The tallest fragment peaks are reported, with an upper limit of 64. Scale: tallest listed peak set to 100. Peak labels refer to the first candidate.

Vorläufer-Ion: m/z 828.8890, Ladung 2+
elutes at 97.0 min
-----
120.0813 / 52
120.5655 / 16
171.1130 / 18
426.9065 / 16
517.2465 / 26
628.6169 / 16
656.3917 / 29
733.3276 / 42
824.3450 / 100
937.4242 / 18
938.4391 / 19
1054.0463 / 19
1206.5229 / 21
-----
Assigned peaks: 517.2465 -> b_3 | 824.3450 -> b_5 | 937.4242 -> b_6 | 1206.5229 -> b_9-H2O | 171.1130 -> int VA | 120.0813 -> imm. F
Putative peptide: (tmt)-DGDFC(cam)LAESVAIM (favoured, 75%); something unlisted (outside chance, 25%)

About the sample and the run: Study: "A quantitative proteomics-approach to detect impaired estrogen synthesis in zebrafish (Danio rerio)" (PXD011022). Species: Danio rerio. Zebrafish were exposed for 21 days to the aromatase inhibitor fadrozole at 0, 0.1, 1 and 10 µg/L in a fish short-term reproduction assay to link aromatase inhibition with reproductive effects. Liver and gonad proteomes of each sex were quantified by TMT-6plex, with the dose groups and replicates pooled into one multiplexed run per tissue. Experimental condition: material: liver; time: 21 days exposure. Cleaved with trypsin. The instrument was Q Exactive.